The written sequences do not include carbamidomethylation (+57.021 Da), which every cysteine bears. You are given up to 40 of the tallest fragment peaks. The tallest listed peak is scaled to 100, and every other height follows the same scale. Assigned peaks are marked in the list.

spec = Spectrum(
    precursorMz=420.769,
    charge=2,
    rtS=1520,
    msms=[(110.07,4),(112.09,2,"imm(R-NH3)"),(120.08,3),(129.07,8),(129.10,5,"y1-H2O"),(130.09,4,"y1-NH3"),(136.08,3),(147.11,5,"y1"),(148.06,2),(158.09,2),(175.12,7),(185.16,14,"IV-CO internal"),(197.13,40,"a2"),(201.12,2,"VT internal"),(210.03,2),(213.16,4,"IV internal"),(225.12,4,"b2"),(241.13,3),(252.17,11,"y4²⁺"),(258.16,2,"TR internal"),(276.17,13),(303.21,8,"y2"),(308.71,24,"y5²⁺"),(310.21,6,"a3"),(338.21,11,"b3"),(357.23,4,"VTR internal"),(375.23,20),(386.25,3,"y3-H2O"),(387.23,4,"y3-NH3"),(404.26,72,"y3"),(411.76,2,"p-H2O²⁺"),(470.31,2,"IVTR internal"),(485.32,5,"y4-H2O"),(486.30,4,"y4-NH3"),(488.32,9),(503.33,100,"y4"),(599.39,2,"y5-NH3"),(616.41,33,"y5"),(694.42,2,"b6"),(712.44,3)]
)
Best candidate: [Gln->pyro-Glu]-QIIVTRK
Match probability: 99%
PTMs: cyclisation to pyroglutamate on the N-terminus; Backbone bonds with an ion: 5 of 6; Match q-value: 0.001; Protein's organism: Homo sapiens; Measured neutral mass: 839.523 Da; Order not fixed by the main ion series: Q1-I2

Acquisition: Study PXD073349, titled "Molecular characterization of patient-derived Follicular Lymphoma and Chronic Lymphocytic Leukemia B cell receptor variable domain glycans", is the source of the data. The sample was obtained from Homo sapiens. The sample: material: B cell receptor immunoglobulin (gel band); isotype: IgM. Protein digestion was performed with trypsin. Run on Orbitrap Exploris 480.